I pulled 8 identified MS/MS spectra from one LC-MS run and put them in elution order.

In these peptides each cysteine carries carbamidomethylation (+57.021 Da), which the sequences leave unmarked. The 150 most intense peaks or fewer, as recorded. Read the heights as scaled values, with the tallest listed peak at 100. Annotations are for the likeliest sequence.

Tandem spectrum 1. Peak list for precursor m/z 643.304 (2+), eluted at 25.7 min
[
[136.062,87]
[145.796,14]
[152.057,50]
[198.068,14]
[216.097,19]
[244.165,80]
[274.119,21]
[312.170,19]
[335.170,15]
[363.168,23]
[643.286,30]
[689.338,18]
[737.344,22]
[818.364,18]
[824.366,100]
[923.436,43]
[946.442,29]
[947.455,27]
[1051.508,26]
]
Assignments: y8 at 824.366 | y9 at 923.436 | y11 at 1051.508 | b4 at 363.168 | y7 at 737.344 | b3-H2O at 274.119 | internal SGA at 216.097 | a4 at 335.170
Top candidate: FSGAVSSSEASTR, 90%
Monoisotopic mass: 1284.5946 Da
Explained intensity: 41%
From protein: Ribose-5-phosphate isomerase A (cbbI2, Q1LLK9)

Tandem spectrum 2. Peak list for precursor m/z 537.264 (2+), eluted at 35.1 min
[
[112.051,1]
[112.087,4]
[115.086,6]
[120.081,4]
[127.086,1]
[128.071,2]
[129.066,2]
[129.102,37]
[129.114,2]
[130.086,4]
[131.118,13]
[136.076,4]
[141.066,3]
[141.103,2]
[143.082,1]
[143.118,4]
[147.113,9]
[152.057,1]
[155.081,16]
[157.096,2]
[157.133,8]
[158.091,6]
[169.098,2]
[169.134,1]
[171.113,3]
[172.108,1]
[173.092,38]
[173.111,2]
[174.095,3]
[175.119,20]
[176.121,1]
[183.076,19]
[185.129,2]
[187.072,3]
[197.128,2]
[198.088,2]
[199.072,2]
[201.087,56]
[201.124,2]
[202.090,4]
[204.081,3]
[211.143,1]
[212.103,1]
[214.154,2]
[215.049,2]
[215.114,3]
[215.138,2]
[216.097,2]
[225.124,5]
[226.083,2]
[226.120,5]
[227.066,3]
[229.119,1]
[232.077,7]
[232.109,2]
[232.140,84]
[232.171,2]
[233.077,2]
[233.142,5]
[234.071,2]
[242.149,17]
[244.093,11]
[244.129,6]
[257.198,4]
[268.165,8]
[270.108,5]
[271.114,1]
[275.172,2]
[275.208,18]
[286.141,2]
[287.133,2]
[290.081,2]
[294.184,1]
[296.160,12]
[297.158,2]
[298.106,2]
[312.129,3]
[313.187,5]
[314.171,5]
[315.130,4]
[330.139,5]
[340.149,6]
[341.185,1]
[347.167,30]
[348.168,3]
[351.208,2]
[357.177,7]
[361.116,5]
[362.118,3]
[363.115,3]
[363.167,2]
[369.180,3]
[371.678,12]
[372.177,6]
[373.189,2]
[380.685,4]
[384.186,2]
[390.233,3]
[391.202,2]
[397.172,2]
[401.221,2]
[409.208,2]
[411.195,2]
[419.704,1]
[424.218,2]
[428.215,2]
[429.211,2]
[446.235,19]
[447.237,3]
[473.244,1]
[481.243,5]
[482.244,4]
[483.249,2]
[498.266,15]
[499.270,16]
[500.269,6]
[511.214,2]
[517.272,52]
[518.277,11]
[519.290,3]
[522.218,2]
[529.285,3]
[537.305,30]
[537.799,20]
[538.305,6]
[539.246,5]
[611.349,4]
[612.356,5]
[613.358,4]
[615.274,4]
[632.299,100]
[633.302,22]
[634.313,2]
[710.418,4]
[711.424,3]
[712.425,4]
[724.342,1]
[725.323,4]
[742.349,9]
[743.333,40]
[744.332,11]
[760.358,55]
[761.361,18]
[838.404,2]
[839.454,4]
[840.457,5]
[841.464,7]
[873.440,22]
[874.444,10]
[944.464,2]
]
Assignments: y6 at 632.299 | y2 at 232.140 | b2 at 201.087 | y7 at 760.358 | y5 at 517.272 | y7-NH3 at 743.333 | a2 at 173.092 | y3 at 347.167 | y8 at 873.440 | y6 isotope at 633.302 | y1 at 175.119 | y4 at 446.235 | b2-H2O at 183.076 | y7 isotope at 761.361 | internal LQ at 242.149 | b3-H2O at 296.160 | y7-H2O(2+) at 371.678 | y5 isotope at 518.277 | internal QD at 244.093 | y7-NH3 isotope at 744.332 | y8 isotope at 874.444 | y7-H2O at 742.349 | internal AL-CO at 157.133 | internal LQD at 357.177 | y1-NH3 at 158.091 | y7-H2O(2+) isotope at 372.177 | internal ALQ at 313.187 | y2 isotope at 233.142 | y3-NH3 at 330.139 | b3 at 314.171 | b5-H2O at 539.246 | immonium R-NH3 at 112.087 | y6-NH3 at 615.274 | b2 isotope at 202.090 | internal AV-CO at 143.118 | internal QDA at 315.130 | y7(2+) at 380.685 | internal DA at 187.072 | y4 isotope at 447.237 | y2-NH3 at 215.114 | a2 isotope at 174.095 | internal AV at 171.113 | y3 isotope at 348.168 | internal AL at 185.129 | immonium R at 129.114 | b4-H2O at 424.218 | y4-NH3 at 429.211 | y8-H2O(2+) at 428.215 | internal DAV at 286.141 | internal QD-CO at 216.097 | internal LQ-CO at 214.154 | y1 isotope at 176.121
Top candidate: EALQDAVDGR, 99%
Monoisotopic mass: 1072.5149 Da
Explained intensity: 64%
From protein: Co-chaperone protein HscB homolog (hscB, Q1LPL2)
Probably co-isolated: ACEVIPPER, 2+, precursor 535.77. Ions: b3 at 361.116 | y4 at 498.266 | y5 at 611.349 | y6 at 710.418

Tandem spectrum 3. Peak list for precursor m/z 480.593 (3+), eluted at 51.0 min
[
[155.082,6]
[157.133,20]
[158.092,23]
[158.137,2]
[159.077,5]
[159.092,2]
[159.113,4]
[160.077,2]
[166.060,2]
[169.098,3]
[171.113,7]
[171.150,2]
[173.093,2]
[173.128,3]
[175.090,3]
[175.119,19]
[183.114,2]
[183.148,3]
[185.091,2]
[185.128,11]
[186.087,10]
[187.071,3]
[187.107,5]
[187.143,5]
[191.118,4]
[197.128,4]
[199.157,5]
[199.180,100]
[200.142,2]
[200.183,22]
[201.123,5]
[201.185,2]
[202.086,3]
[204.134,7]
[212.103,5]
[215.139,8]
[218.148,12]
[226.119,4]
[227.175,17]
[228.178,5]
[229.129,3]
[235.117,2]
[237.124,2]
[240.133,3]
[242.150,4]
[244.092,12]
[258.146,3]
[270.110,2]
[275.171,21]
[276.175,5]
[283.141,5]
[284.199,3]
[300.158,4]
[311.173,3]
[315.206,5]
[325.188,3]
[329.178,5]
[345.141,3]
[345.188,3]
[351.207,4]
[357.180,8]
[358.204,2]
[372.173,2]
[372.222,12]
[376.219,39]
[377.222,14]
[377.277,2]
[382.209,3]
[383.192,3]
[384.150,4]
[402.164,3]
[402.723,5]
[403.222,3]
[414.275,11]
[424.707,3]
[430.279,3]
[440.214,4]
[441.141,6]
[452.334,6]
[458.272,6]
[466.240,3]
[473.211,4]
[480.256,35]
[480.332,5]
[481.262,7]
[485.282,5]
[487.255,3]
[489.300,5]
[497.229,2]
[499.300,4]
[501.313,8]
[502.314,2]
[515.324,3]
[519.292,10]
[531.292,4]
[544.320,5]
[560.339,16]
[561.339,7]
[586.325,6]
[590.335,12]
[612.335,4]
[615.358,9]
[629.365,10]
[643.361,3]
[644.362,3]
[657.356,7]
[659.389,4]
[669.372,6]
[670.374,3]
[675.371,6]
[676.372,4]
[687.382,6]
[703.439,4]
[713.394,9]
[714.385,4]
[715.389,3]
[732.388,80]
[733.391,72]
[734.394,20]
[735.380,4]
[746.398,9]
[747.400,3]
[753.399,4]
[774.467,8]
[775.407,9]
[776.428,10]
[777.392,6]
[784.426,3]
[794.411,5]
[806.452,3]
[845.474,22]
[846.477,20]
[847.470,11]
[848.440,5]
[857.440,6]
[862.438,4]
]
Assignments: y4 at 372.222 | y2 at 218.148 | y6 at 590.335 | y5 at 519.292 | b4 at 458.272 | b6 at 586.325 | b7-H2O at 669.372 | b7 at 687.382 | y3 at 315.206 | y2-NH3 at 201.123 | y7 at 753.399 | b7-H2O isotope at 670.374 | a4 at 430.279 | b3 at 345.188
Top candidate: RTSIAGTYAFGPAK, 90%
Monoisotopic mass: 1438.7569 Da
Explained intensity: 8%
From protein: Outer membrane protein (Porin) (Rmet_3234, Q1LIC0)
Probably co-isolated: IIGDAITGAK, 2+, precursor 479.78. Ions: b2 at 227.175 | y3 at 275.171 | b3 at 284.199 | y4 at 376.219 | y5 at 489.300 | y6 at 560.339 | y7 at 675.371 | y8 at 732.388 | y9 at 845.474

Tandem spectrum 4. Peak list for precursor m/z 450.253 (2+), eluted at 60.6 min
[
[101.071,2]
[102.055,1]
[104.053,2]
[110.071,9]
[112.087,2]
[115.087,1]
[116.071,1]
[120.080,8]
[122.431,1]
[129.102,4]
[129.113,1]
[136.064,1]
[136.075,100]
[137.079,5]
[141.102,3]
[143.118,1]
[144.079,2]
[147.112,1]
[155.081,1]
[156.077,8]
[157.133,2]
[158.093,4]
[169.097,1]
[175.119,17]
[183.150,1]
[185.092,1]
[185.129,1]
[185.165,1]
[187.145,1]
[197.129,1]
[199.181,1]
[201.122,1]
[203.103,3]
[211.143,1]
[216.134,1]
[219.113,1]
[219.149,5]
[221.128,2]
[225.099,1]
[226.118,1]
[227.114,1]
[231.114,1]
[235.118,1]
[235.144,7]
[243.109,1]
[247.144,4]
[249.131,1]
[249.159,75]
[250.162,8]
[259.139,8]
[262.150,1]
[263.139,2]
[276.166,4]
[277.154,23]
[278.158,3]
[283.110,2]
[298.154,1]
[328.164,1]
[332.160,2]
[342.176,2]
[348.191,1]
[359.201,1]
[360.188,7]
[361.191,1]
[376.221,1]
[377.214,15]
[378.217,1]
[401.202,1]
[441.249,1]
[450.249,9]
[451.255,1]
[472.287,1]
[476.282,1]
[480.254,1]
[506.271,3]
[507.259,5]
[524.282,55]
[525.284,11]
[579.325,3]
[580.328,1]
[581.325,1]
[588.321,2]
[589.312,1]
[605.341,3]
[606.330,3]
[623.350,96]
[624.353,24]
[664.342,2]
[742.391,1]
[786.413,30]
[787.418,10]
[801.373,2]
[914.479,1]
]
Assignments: immonium Y at 136.075 | y5 at 623.350 | a2 at 249.159 | y4 at 524.282 | y6 at 786.413 | y5 isotope at 624.353 | b2 at 277.154 | y1 at 175.119 | y3 at 377.214 | y4 isotope at 525.284 | y6 isotope at 787.418 | precursor(2+) at 450.249 | a2 isotope at 250.162 | immonium F at 120.080 | y3-NH3 at 360.188 | internal YV-CO at 235.144 | immonium Y isotope at 137.079 | internal VF-CO at 219.149 | y4-NH3 at 507.259 | y1-NH3 at 158.093 | internal VF at 247.144 | y2 at 276.166 | y5-H2O at 605.341 | b2 isotope at 278.158 | b5-H2O at 606.330 | internal TT at 203.103 | y4-H2O at 506.271 | immonium R-NH3 at 112.087 | internal YV at 263.139 | y3-H2O at 359.201 | y3 isotope at 378.217 | internal VFT at 348.191 | internal TT-H2O at 185.092 | b3 at 376.221 | immonium R at 129.113 | precursor-H2O(2+) at 441.249 | y3-NH3 isotope at 361.191
Top candidate: LYVFTTR, 99%
Monoisotopic mass: 898.4913 Da
Explained intensity: 84%
From protein: Leucine--tRNA ligase (leuS, Q1LJ30)

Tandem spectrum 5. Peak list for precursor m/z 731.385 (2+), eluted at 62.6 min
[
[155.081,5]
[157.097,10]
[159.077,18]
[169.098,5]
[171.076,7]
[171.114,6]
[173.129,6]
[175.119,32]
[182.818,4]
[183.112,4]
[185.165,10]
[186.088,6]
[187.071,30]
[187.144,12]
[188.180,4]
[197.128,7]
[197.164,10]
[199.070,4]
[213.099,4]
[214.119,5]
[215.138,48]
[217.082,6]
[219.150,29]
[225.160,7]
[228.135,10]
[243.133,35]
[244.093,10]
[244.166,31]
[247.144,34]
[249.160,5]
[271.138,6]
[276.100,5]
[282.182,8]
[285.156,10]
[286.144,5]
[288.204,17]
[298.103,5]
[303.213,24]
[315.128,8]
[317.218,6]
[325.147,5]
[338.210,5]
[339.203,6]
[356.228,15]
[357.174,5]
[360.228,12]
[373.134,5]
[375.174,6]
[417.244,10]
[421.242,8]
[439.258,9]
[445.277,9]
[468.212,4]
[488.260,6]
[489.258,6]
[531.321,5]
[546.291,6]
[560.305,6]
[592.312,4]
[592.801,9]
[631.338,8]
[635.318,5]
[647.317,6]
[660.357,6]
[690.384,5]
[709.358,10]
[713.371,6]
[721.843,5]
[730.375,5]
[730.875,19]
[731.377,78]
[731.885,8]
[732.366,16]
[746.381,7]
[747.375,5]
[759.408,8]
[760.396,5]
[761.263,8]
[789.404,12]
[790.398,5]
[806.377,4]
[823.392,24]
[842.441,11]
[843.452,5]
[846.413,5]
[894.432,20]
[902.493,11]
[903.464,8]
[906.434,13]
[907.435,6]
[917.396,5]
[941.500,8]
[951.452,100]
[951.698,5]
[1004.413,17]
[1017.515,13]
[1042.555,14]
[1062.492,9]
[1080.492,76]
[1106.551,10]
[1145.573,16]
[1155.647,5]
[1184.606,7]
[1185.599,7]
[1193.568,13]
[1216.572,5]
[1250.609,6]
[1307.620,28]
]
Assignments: a2 at 215.138 | b2 at 243.133 | y10-CH4SO at 1042.555 | y8 at 906.434 | y8-CH4SO at 842.441 | y10 at 1106.551 | y4 at 445.277 | b4-H2O at 439.258 | y7 at 759.408 | y9-CH4SO at 941.500 | y6 at 631.338 | y5 at 560.305 | y8 isotope at 907.435 | y3 at 317.218 | b3-H2O at 338.210 | y8-CH4SO isotope at 843.452 | b11 at 1216.572
Top candidate: ELLTVM[+15.9949]QADQAVK, 99%
Monoisotopic mass: 1460.7545 Da
Explained intensity: 16%
From protein: DUF2059 domain-containing protein (Rmet_0714, Q1LQH6)

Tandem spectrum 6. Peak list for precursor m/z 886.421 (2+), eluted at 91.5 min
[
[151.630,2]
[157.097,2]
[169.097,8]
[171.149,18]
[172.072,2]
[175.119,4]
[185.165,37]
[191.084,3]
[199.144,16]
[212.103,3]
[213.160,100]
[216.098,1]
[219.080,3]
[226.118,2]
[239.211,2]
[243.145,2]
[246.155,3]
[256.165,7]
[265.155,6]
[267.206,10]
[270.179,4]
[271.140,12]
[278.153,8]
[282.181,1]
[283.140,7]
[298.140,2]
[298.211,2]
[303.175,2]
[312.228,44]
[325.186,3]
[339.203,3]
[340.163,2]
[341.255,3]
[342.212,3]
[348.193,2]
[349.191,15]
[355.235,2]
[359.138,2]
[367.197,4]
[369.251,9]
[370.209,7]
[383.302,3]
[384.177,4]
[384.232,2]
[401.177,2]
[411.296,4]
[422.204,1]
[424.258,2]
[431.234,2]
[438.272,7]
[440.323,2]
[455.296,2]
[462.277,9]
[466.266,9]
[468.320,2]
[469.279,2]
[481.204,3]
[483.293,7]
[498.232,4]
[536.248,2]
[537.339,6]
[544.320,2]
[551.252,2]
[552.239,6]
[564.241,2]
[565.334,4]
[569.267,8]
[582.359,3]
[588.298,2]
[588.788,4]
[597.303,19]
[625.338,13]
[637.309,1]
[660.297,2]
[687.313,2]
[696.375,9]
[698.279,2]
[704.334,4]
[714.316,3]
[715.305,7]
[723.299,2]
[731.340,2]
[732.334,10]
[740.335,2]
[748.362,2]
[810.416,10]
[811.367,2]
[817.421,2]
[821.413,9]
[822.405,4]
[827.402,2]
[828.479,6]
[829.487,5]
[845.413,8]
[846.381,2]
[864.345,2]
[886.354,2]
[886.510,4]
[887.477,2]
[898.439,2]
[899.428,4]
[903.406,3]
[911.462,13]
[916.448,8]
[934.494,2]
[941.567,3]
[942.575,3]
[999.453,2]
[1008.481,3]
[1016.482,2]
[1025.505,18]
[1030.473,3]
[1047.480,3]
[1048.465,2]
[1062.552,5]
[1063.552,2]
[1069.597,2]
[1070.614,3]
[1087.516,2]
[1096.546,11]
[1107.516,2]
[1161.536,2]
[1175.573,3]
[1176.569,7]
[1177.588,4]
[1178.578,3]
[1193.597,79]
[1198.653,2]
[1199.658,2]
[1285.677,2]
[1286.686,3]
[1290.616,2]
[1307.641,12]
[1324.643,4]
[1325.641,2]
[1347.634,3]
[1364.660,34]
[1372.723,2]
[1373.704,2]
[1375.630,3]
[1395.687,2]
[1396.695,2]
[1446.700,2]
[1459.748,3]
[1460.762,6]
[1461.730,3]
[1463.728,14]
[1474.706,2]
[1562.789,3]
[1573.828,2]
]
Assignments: y7 at 821.413 | y10 at 1062.552 | y11 at 1177.588 | y1 at 175.119 | y12 at 1324.643 | b2 at 219.080 | b11-H2O at 1030.473 | a2 at 191.084 | b3-CH4SO at 212.103 | y10 isotope at 1063.552 | y13 at 1395.687 | y12 isotope at 1325.641 | y8 at 934.494 | y13 isotope at 1396.695 | b11 at 1048.465 | b4-H2O at 359.138
Top candidate: M[+15.9949]AGTAFDGALPSGYLER, 90%
Monoisotopic mass: 1770.8247 Da
Explained intensity: 6%
From protein: Regulatory protein, IclR family (Rmet_0336, Q1LRK4)

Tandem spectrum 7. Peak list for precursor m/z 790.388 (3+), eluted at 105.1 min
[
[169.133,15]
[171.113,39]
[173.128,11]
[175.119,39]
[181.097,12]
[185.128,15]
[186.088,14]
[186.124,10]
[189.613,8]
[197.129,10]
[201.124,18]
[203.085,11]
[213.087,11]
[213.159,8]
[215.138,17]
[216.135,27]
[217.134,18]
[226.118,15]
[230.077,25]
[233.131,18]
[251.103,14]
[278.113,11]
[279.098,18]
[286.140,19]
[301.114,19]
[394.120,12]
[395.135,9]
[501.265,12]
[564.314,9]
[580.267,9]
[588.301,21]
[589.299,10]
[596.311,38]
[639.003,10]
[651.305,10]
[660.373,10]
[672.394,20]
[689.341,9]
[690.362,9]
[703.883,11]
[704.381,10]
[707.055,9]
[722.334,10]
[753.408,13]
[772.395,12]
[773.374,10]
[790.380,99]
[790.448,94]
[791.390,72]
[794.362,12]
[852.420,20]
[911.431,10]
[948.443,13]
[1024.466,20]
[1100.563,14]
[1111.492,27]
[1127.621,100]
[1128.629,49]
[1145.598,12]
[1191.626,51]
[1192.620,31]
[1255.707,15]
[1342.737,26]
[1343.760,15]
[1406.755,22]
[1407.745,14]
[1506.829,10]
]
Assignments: y10-CH4SO at 1127.621 | y10 at 1191.626 | y10-CH4SO isotope at 1128.629 | b2 at 171.113 | y1 at 175.119 | y10(2+) at 596.311 | y10 isotope at 1192.620 | internal DGG at 230.077 | y12 at 1406.755 | y6 at 672.394 | internal DGGA at 301.114 | b3 at 286.140 | internal GGA at 186.088 | y13(2+) at 753.408 | y12(2+) at 703.883 | y12(2+) isotope at 704.381 | y11(2+) at 660.373 | y10-CH4SO(2+) at 564.314
Top candidate: GLDGGADDYVSKPFQM[+15.9949]AELLAR, 90%
Monoisotopic mass: 2368.1369 Da
Explained intensity: 37%
From protein: Two component transcriptional regulator, winged helix family (Tn6048) (mmfR, Q1LDD6)

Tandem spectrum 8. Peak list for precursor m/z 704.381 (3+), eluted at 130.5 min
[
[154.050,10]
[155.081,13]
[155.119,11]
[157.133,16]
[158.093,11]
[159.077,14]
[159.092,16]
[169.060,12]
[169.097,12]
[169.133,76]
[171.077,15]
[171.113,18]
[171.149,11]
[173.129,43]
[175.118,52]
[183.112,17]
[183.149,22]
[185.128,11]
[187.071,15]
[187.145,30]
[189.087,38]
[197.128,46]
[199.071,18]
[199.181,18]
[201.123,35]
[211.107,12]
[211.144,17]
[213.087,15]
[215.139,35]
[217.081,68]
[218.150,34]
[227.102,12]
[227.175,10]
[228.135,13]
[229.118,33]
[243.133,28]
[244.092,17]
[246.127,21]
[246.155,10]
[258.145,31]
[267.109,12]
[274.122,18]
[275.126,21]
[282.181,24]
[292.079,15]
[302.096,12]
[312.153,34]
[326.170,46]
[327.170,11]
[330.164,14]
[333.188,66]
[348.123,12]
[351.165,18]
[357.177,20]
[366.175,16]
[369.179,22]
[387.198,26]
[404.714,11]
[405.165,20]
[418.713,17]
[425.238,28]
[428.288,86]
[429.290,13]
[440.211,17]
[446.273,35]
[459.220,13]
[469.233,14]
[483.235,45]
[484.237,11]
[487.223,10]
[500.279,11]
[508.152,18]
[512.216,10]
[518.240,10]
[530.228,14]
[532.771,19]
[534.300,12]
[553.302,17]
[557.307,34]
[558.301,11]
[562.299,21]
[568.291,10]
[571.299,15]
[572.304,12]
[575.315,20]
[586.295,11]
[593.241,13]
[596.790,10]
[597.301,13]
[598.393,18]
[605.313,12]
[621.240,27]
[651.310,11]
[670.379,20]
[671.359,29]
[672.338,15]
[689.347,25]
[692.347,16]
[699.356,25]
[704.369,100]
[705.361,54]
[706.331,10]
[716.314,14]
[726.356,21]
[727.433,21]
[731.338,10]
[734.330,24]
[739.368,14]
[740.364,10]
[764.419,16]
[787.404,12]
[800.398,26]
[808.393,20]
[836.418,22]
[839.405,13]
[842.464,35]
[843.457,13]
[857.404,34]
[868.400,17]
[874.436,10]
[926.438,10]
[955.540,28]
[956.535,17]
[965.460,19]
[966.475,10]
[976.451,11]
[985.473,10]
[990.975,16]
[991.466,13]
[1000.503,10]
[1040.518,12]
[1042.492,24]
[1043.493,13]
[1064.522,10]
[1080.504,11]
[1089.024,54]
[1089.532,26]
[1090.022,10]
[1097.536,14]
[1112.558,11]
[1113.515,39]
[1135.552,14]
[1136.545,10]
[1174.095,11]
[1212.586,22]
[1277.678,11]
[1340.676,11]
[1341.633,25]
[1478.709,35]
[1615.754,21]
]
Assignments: y4 at 428.288 | b2-H2O at 197.128 | y2-NH3 at 201.123 | b2 at 215.139 | y8 at 842.464 | b3-H2O at 312.153 | y2 at 218.150 | a2 at 187.145 | y9 at 955.540 | internal PLA at 282.181 | y7 at 727.433 | internal LDQ at 357.177 | b6 at 670.379 | y6 at 598.393 | b4-H2O at 440.211 | b5-H2O at 553.302 | y9 isotope at 956.535 | b5 at 571.299 | b3 at 330.164 | y4 isotope at 429.290 | y12-NH3(2+) at 605.313 | internal DEG at 302.096 | b10 at 1000.503
Top candidate: TLDQLVGGTDGVLDEGLPLAK, 99%
Monoisotopic mass: 2110.1158 Da
Explained intensity: 19%
From protein: PhoH family protein (Rmet_1970, Q1LLX7)

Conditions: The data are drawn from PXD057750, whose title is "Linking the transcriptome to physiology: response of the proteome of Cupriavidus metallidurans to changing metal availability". Taxon: Cupriavidus metallidurans CH34. The sample: medium: Tris-buffered mineral salt medium with sodium gluconate. The proteins were cleaved with trypsin. Spectra from Orbitrap Exploris 480, fragmentation method HCD.